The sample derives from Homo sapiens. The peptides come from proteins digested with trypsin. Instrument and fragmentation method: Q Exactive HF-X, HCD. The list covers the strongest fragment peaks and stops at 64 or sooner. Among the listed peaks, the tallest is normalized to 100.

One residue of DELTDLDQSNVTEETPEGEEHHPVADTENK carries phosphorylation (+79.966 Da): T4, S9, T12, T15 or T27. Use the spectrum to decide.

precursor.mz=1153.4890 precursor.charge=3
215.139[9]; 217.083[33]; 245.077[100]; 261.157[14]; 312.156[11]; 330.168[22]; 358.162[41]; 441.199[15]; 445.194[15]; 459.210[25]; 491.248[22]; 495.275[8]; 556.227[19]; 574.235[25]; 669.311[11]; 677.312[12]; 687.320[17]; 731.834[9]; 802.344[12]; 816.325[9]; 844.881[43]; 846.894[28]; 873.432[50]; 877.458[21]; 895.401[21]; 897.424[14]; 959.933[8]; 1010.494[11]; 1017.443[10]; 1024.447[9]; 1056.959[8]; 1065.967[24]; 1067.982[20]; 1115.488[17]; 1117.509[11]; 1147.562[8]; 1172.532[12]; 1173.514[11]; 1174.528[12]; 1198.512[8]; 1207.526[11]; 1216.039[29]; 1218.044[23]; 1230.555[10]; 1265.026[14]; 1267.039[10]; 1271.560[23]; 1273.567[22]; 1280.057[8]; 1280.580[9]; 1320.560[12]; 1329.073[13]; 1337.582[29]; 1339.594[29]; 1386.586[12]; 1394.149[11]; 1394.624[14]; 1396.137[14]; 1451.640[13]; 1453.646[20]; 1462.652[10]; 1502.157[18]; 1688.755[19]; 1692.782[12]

The modification resides on T12; written in full, DELTDLDQSNVT(+79.97)EETPEGEEHHPVADTENK. Localization to T12 is in line with b9 at 1017.443 and b11 at 1230.555; localization to S9 is not. There is a fit between y16++ at 895.401, y17++ at 959.933 and y18++ at 1024.447 and T12, and none between y16++ at 895.401, y17++ at 959.933 and y18++ at 1024.447 and T15. Take b4 at 459.210, b5 at 574.235 and b6 at 687.320: this evidence fits T12 and not T4.

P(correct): 0.98
Assigned peaks:
* 215.139 = internal LT
* 217.083 = a2
* 245.077 = b2
* 261.157 = y2
* 330.168 = a3
* 358.162 = b3
* 441.199 = b4-H2O
* 445.194 = internal TDLD
* 459.210 = b4
* 491.248 = y4
* 556.227 = b5-H2O
* 574.235 = b5
* 669.311 = b6-H2O
* 677.312 = y6
* 687.320 = b6
* 731.834 = y13++
* 802.344 = b7
* 844.881 = y15++
* 873.432 = y8
* 895.401 = y16++
* 959.933 = y17++
* 1010.494 = y9
* 1017.443 = b9
* 1024.447 = y18++
* 1065.967 = y19-H3PO4++
* 1147.562 = y10
* 1172.532 = y21-H3PO4++
* 1216.039 = y22-H3PO4++
* 1230.555 = b11
* 1265.026 = y22++
* 1280.057 = y23-H3PO4++
* 1337.582 = y24-H3PO4++
* 1451.640 = y26-H3PO4++
* 1462.652 = y13
* 1502.157 = y27-H3PO4++
* 1688.755 = y15